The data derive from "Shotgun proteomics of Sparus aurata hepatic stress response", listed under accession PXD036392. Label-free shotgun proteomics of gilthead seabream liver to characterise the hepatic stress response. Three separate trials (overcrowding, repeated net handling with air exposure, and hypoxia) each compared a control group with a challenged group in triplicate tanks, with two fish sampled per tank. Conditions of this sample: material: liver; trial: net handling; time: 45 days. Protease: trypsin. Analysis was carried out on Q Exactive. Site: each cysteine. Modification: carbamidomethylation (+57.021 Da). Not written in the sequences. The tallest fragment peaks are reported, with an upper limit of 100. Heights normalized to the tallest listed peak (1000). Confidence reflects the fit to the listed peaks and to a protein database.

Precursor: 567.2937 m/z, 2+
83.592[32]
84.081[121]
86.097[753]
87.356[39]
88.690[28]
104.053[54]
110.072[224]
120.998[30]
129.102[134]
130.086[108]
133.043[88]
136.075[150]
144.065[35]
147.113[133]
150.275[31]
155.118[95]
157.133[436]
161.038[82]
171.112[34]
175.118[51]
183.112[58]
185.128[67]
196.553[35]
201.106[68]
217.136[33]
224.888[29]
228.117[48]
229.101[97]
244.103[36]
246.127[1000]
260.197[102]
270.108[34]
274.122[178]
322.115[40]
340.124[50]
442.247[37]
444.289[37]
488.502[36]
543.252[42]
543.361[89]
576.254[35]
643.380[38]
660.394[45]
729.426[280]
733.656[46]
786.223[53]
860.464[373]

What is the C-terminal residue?
R = arginine.

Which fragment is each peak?
246.127 = a2, 86.097 = immonium L/I, 860.464 = y8, 729.426 = y7, 274.122 = b2, 543.361 = y5, 133.043 = a1, 104.053 = immonium M, 175.118 = y1, 444.289 = y4, 171.112 = int(VA)

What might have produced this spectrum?
#1 CIMGEVVAVR: almost certain, 98%

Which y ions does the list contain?
y1, y4, y5, y7 and y8.

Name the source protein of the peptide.
Cellular retinoic acid-binding protein 1 (fabp4a, A0A671U0W9), residues 119 to 128.

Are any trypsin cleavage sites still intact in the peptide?
Zero missed sites.